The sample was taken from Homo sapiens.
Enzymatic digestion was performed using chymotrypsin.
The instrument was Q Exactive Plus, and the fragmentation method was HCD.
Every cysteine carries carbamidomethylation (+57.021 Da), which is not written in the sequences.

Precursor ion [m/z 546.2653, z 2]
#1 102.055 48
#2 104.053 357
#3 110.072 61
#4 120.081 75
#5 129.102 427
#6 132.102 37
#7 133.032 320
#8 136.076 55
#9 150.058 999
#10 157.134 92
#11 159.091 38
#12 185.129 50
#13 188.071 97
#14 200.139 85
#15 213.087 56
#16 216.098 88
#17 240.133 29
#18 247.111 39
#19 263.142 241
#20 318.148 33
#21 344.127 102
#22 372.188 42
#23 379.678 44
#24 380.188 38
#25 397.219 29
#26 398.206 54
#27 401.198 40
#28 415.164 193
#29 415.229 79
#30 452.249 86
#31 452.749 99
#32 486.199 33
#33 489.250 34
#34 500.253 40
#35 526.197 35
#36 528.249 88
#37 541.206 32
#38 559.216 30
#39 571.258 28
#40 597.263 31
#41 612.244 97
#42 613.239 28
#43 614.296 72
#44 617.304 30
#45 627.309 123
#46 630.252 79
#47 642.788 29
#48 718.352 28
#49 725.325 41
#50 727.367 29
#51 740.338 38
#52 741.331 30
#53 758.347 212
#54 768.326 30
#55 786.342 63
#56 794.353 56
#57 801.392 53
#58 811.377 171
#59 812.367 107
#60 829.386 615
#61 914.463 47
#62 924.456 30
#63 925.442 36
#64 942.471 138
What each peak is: 150.058 (y(1)), 829.386 (b(8)), 104.053 (immonium M), 263.142 (y(2)), 758.347 (b(7)), 415.164 (internal PDMA), 811.377 (b(8)-18), 942.471 (b(9)), 627.309 (b(6)), 812.367 (b(8)-17), 344.127 (internal PDM), 157.134 (internal AI-28), 528.249 (internal PDMAI), 216.098 (internal SQ), 200.139 (b(2)), 415.229 (b(4)), 213.087 (internal PD), 398.206 (b(4)-17), 801.392 (a(8)), 185.129 (internal AI), 379.678 (b(7)(2+)), 740.338 (b(7)-18), 925.442 (b(9)-17), 924.456 (b(9)-18), 397.219 (b(4)-18)
Rank 1: AKSQPDMAIM (confidence 98%)
Modifications: none; Precursor error: +0.9 ppm; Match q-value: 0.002; Measured neutral mass: 1090.516 Da; Termini: one end was not made by the enzyme